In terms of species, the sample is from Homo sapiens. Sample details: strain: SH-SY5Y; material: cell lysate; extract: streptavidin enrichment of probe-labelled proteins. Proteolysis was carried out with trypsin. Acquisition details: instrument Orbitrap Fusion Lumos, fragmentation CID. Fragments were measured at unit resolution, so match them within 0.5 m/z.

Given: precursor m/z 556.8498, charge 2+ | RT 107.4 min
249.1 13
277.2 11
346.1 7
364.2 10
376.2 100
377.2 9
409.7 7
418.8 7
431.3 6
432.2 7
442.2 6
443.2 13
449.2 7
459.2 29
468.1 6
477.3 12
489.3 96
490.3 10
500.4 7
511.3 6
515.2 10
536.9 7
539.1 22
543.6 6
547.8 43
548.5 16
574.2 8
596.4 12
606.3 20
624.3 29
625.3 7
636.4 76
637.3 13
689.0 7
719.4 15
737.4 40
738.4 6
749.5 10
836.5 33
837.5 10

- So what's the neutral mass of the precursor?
  M = (m/z − 1.00728) × 2 = 1111.685 Da.

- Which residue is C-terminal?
  Lysine (K)

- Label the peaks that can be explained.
  m/z 249.1: a2
m/z 277.2: b2
m/z 346.1: b3-H2O
m/z 364.2: b3
m/z 376.2: y1
m/z 377.2: y1 M+1
m/z 418.8: y5²⁺
m/z 449.2: a4
m/z 459.2: b4-H2O
m/z 477.3: b4
m/z 489.3: y2
m/z 490.3: y2 M+1
m/z 500.4: y6²⁺
m/z 547.8: prec-H2O²⁺
m/z 596.4: a5
m/z 606.3: b5-H2O
m/z 624.3: b5
m/z 625.3: b5 M+1
m/z 636.4: y3
m/z 637.3: y3 M+1
m/z 719.4: b6-H2O
m/z 737.4: b6
m/z 738.4: b6 M+1
m/z 749.5: y4
m/z 836.5: y5
m/z 837.5: y5 M+1

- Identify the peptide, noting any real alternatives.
    LYSLFLK(tmt) (probable)
  LYSIFIK(tmt) (outside chance)
Mass alone cannot separate the I and L versions.

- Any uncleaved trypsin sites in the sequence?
  None were missed.

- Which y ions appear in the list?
  y1, y2, y3, y4, y5 and y6.

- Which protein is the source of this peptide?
  Succinate--CoA ligase [ADP-forming] subunit beta, mitochondrial (SUCLA2, Q9P2R7), residues 243 to 249; number of other genes with the same peptide: 1.

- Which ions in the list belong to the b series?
  b2, b3, b4, b5 and b6.